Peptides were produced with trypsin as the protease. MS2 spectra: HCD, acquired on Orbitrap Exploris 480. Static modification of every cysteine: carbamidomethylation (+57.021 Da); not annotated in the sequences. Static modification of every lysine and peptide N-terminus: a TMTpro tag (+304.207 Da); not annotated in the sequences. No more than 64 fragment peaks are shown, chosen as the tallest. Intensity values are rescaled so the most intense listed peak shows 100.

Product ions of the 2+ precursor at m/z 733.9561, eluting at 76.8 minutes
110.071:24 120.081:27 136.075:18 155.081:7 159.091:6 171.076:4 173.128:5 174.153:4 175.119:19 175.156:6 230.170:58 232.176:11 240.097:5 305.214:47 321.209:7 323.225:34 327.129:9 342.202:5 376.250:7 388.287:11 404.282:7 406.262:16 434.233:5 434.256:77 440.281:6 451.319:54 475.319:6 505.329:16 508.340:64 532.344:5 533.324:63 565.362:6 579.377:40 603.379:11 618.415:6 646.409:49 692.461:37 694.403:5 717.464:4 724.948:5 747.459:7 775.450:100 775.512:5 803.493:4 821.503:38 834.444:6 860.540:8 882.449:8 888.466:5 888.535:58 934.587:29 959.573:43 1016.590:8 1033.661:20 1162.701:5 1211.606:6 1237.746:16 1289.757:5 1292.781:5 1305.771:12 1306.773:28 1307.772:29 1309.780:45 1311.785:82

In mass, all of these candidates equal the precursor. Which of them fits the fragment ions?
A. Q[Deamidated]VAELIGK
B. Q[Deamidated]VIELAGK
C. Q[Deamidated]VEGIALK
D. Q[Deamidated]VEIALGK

Q[Deamidated]VIELAGK, listed as B.

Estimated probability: 99%
Assignments:
305.214: tag ion
342.202: int. VIE
406.262: a1
434.256: b1
451.319: y1
505.329: a2
508.340: y2
533.324: b2
579.377: y3
618.415: a3
646.409: b3
692.461: y4
724.948: precursor-18^2
747.459: a4
775.450: b4
803.493: y5-18
821.503: y5
860.540: a5
888.535: b5
934.587: y6
959.573: b6
1016.590: b7
1033.661: y7